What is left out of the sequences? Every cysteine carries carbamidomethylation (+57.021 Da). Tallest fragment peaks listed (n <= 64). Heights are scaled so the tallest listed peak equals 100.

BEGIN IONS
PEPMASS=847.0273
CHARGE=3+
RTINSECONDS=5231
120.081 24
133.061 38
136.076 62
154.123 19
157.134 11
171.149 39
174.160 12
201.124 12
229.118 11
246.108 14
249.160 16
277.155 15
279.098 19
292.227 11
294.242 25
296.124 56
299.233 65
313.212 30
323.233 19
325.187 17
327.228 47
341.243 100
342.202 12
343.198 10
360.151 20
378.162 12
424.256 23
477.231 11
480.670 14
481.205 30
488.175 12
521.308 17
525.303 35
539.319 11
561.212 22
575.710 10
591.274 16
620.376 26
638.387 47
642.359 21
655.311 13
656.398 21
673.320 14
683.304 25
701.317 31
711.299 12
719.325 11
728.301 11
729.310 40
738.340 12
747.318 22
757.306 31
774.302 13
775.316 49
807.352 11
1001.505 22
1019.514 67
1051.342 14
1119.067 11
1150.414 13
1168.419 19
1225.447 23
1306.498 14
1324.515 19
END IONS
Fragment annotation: 133.06: y1, 296.12: y2, 1168.42: b11, 1225.45: b12, 1324.52: b13, 279.10: y2-NH3, 1051.34: b10-H2O, 1150.41: b11-H2O, 1306.50: b13-H2O, 120.08: immonium F, 136.08: immonium Y
Best match: FN(deam)GNSDDGCTVGVTSGEADFVLYN, 0.50 / FNGN(deam)SDDGCTVGVTSGEADFVLYN, 0.10
Same sequence; the site is what is uncertain.

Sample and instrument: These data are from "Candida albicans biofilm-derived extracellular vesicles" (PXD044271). The biological source of the sample is Candida albicans. Proteomic identification of proteins carried by extracellular vesicles isolated from 48-h biofilms of Candida albicans, used to study the vesicles' roles in caspofungin tolerance, biofilm detachment and proteolytic activity. The deposited run covers vesicles from strain SC5314. Sample details: strain: SC5314; material: biofilm-derived extracellular vesicles; medium: RPMI 1640 with HEPES; time: 48 h biofilm growth. Protease: trypsin. Spectrometer: Q Exactive HF.